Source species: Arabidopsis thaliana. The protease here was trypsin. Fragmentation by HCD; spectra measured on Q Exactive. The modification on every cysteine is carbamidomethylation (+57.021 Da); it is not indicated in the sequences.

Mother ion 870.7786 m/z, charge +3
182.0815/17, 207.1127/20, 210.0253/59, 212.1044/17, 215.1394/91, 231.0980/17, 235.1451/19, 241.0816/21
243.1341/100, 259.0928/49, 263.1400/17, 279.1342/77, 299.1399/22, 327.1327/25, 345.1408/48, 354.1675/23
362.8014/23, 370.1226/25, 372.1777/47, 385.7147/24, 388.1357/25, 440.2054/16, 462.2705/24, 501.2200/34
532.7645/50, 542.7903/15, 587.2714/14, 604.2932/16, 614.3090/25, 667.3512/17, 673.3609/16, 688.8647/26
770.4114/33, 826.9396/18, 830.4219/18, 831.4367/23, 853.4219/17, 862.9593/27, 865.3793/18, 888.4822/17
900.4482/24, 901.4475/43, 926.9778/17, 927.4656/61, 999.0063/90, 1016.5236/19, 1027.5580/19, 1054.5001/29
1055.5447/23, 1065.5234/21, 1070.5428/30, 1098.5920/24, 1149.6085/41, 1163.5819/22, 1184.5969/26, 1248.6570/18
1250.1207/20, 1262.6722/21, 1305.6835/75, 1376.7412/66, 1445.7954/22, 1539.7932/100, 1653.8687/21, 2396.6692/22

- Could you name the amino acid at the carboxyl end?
  Y = tyrosine.

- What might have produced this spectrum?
  IEEELGSEAIYAGVNFRKPVEPY, very high, 99%

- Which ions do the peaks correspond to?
  y1: 182.0815
a2: 215.1394
internal EE-CO: 231.0980
internal EE-H2O: 241.0816
b2: 243.1341
internal EE: 259.0928
y2: 279.1342
internal GSEA: 345.1408
b3-H2O: 354.1675
internal EEE-H2O: 370.1226
b3: 372.1777
internal EEE: 388.1357
b4: 501.2200
y5: 604.2932
b5: 614.3090
y12++: 688.8647
y13++: 770.4114
y14++: 826.9396
y7: 888.4822
y16++: 926.9778
y18++: 999.0063
y19++: 1055.5447
y9: 1149.6085
y21++: 1184.5969
y10: 1248.6570
y11: 1305.6835
y12: 1376.7412
y13: 1539.7932